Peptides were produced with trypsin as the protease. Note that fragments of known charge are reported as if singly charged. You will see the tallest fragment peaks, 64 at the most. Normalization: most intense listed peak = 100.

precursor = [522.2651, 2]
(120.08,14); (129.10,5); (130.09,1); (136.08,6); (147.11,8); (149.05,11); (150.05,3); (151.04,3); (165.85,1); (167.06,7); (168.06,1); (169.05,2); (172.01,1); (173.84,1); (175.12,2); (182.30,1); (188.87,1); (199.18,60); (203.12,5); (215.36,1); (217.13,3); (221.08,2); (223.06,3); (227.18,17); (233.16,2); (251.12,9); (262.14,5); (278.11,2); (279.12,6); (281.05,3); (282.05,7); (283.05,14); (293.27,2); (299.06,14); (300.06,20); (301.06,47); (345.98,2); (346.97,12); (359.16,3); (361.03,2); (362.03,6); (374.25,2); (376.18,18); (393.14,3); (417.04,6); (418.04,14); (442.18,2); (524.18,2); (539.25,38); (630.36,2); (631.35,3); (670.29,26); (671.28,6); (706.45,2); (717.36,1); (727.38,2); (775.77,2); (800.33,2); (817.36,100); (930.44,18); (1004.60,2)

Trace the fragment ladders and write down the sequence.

From precursor m/z 522.2651 and charge 2+, the neutral mass comes to 1042.516 Da.

The y series goes from the C-terminus, and its starting value is water plus a proton (19.018):
y1 147.11: +128.09 = K
y2 262.14: +115.03 = D
y3 376.18: +114.04 = N
y4 539.25: +163.07 = Y
y5 670.29: +131.04 = M
y6 817.36: +147.07 = F
y7 930.44: +113.08 = L/I
Last y ion to whole peptide (MH+): 113.08 = L/I

Start at 1.007 (a proton) and follow the b series from the N-terminus:
b2 227.18: +226.17 = maybe L/I + L/I
b3 374.25: +147.07 = F

Match = LLFMYNDK, mass (calc.) = 1042.516 Da. Caveat: nothing in these steps tells L from I.

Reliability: secure, 99%
Fragment matches: [(817.36, "y6"), (199.18, "a2"), (539.25, "y4"), (670.29, "y5"), (930.44, "y7"), (376.18, "y3"), (227.18, "b2"), (120.08, "immonium F"), (251.12, "FM-CO internal"), (147.11, "y1"), (136.08, "immonium Y"), (279.12, "FM internal"), (129.10, "y1-H2O"), (262.14, "y2"), (359.16, "y3-NH3"), (393.14, "YND internal"), (800.33, "y6-NH3"), (524.18, "MYND internal"), (278.11, "YN internal"), (374.25, "b3"), (442.18, "FMY internal"), (130.09, "y1-NH3")]